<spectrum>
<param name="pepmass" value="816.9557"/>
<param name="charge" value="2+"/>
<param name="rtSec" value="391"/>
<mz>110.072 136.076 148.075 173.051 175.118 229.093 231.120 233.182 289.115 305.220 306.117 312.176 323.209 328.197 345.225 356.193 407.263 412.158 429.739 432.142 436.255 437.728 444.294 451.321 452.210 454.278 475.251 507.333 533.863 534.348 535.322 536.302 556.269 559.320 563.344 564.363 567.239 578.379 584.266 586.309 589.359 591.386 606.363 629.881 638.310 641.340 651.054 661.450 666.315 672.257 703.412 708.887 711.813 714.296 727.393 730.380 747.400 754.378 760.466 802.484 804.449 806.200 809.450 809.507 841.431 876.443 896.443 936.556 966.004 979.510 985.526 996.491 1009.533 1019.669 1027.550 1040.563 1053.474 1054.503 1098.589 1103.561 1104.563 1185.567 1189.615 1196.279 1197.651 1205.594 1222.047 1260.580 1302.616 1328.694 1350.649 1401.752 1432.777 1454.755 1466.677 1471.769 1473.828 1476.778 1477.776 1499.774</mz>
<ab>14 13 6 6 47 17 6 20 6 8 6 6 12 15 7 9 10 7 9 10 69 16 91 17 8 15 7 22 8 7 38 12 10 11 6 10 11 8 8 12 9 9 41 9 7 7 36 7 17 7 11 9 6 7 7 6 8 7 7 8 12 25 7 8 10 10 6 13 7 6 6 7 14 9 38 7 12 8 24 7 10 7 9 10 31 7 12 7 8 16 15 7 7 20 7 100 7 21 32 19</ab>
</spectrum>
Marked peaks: y1 +R at 175.118 | y3 +GI at 345.225 | y4 +V at 444.294 | y5 +D at 559.320 | y7 +GN at 730.380 | y10 +PVT at 1027.550 | y11 +A at 1098.589 | y12 +V at 1197.651 | b1 +[TMTpro]-M at 436.255 | b2 +V at 535.322 | b3 +A at 606.363 | b4 +P at 703.412 | b5 +V at 802.484 | b9 at 1189.615 | y3-NH3 at 328.197 | y10-H2O at 1009.533 | b11-NH3 at 1328.694 | a2 at 507.333 | int. PVTGND at 584.266
Best hit: [TMTpro]-MVAPVTGNDVGIR [99%]
Intensity explained: 35%; Bond coverage: 10 of 12; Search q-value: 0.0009; Protein: Syntenin-1 (SDCBP, O00560); Protein's organism: Homo sapiens; Observed mass: 1631.897 Da; Peptide ends: one end was not made by the enzyme; Residues whose order the peaks leave open: G7-N8, G11-I12

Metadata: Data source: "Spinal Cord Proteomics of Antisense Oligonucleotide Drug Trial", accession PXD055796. The material is from Homo sapiens. Sample conditions: run type: fraction series; material: spinal cord tissue; extract: high-pH reversed-phase peptide fraction; fraction: 87. Proteins were subjected to digestion with trypsin. The measurements used Orbitrap Astral as the mass spectrometer and HCD for fragmentation.